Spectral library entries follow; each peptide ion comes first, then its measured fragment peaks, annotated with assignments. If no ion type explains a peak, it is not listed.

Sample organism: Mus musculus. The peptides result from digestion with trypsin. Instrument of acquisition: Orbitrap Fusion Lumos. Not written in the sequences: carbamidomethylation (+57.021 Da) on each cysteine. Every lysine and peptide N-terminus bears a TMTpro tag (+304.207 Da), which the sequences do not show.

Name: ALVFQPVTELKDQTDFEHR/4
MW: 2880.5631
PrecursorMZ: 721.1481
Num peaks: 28
101.071 24 imm. Q
102.055 3 imm. E
110.072 21 imm. H
120.081 100 imm. F
169.134 15 internal PV-CO
175.120 19 y(1)
197.129 5 internal PV
201.125 5 internal VT
276.136 8 internal FQ
280.167 5 internal PVT-H2O
298.178 4 internal PVT
305.216 11 cleaved tag
312.179 15 y(2)
376.254 26 b(1)
489.338 56 b(2)
560.414 6 a(3)
588.291 16 y(4)
588.404 97 b(3)
707.483 5 a(4)
735.476 26 b(4)
740.382 8 y(9)^2+
804.372 6 y(6)
861.441 3 y(11)^2+
863.535 11 b(5)
911.968 6 y(12)^2+
912.471 12 y(12)^2+ isotope
932.427 14 y(7)
1047.443 5 y(8)
Estimated confidence: secure, 99%

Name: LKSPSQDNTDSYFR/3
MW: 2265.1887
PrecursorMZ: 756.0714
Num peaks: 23
120.081 13 imm. F
136.076 16 imm. Y
158.093 9 y(1)-NH3
175.120 38 y(1)
305.164 11 y(2)-NH3
305.217 31 cleaved tag
322.190 5 y(2)
390.306 18 a(1)
418.300 40 b(1)
425.808 5 b(2)^2+
469.321 10 b(3)^2+
485.256 6 y(3)
572.285 100 y(4)
682.909 8 b(7)^2+
687.308 8 y(5)
788.363 8 y(6)
847.967 9 b(10)^2+
885.381 9 y(7)-NH3
902.404 57 y(7)
1017.424 8 y(8)
1232.540 7 y(10)
1329.573 25 y(11)
1416.613 16 y(12)
Estimated confidence: secure, 99%